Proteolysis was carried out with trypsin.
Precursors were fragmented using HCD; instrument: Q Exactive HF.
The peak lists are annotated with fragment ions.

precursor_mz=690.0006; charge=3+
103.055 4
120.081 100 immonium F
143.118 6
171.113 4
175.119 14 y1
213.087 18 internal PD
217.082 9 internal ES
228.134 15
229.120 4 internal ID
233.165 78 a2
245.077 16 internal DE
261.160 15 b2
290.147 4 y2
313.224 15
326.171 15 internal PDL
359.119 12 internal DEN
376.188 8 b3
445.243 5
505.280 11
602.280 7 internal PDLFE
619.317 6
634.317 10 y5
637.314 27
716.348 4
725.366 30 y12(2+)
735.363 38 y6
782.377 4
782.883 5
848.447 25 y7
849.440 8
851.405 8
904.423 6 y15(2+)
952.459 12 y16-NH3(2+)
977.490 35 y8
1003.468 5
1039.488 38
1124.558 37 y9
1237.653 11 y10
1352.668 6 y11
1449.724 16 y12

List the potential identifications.
  FIDENPDLFEITESKDR	99%
Likely interfering peptide: LGGISTDVPMSFR (2+), giving b2 171.113, b3 228.134, y5 637.314, y7 851.405, y9 1039.488